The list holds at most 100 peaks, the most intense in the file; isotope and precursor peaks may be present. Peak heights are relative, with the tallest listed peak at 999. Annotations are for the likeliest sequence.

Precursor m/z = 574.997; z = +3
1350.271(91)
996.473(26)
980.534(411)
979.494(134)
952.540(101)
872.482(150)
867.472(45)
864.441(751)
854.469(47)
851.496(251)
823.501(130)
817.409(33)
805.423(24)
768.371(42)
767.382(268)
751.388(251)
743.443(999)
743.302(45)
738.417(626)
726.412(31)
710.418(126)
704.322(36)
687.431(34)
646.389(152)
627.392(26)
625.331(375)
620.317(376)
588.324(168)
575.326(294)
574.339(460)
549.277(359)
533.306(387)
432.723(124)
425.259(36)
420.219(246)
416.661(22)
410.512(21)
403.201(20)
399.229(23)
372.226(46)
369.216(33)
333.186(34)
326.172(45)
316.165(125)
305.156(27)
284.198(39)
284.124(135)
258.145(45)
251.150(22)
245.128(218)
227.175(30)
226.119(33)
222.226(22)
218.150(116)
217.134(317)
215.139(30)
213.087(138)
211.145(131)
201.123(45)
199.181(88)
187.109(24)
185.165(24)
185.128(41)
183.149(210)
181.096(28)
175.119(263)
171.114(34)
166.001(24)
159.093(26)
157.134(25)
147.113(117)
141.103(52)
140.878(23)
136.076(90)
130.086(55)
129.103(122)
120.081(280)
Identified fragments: 175.119 is y(1); 333.186 is y(3); 420.219 is y(4); 533.306 is y(5); 646.389 is y(6); 743.443 is y(7); 372.226 is y(7)(2+); 872.482 is y(8); 399.229 is b(3); 625.331 is b(5); 738.417 is b(6); 851.496 is b(7); 980.534 is b(8); 316.165 is y(3)-17; 403.201 is y(4)-17; 726.412 is y(7)-17; 854.469 is y(8)-18; 710.418 is a(6); 823.501 is a(7); 952.540 is a(8); 183.149 is PL-28 internal; 199.181 is LI-28 internal; 201.123 is LS internal; 211.145 is PL internal; 227.175 is LI internal
Peptide matches:
#1 LREPELIEPLLSSAR, 99%
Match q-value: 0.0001
Measured neutral mass: 1721.969 Da
Residues whose order the peaks leave open: L1-E3, P4-E5, S13-A14

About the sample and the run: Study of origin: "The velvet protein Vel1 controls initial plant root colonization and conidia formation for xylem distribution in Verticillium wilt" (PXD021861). Species sampled: Verticillium dahliae JR2. Sample details: strain: JR2; material: mycelium; medium: potato dextrose medium; time: 72 h growth; extract: GFP-Trap affinity pull-down. Protease used: trypsin. The instrument in this experiment was Q Exactive HF. Fragment peaks have been charge-reduced to 1+ wherever their charge could be determined.